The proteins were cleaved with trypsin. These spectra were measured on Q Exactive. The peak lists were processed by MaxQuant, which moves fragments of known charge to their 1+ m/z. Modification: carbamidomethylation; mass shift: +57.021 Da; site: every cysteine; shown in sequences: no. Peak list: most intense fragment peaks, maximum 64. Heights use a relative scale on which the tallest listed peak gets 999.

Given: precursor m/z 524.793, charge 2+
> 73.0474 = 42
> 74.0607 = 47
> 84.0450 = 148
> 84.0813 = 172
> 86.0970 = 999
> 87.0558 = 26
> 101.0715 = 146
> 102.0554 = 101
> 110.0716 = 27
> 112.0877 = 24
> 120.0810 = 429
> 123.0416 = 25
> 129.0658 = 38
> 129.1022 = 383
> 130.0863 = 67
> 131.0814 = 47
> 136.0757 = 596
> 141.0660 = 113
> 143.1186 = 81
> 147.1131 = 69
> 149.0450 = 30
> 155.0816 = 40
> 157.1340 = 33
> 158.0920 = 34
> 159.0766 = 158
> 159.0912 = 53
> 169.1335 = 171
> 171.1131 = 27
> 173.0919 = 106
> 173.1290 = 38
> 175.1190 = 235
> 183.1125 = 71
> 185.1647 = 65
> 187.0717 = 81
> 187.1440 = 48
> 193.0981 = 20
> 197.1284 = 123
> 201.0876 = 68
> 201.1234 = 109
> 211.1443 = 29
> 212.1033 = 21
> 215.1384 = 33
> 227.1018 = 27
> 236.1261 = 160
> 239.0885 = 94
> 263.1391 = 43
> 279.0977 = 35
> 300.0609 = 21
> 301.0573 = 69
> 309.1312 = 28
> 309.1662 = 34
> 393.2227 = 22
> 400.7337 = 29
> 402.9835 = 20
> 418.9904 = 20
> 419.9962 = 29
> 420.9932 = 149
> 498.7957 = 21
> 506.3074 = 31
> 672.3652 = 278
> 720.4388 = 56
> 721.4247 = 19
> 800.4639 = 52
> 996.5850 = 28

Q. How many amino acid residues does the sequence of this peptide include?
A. Residue count: 9.

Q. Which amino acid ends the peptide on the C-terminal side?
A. Arginine (R).

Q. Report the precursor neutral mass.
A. 1047.571 Da, which is the difference m/z − 1.00728 multiplied by 2.

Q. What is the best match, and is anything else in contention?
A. AEQTILAFR (prob. 95%)

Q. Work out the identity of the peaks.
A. {"y1 +R": 175.1190, "y3 +AF": 393.2227, "y4 +L": 506.3074, "y6 +TI": 720.4388, "b2 +AE": 201.0876, "y1-NH3": 158.0920, "a2": 173.0919, "immonium T": 74.0607, "immonium E-H2O": 84.0450, "immonium L/I": 86.0970, "immonium Q": 101.0715, "immonium E": 102.0554, "immonium R-NH3": 112.0877, "immonium F": 120.0810}

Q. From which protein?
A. Uncharacterized protein (CDV28_11221, A0A521G203), residues 325 to 333.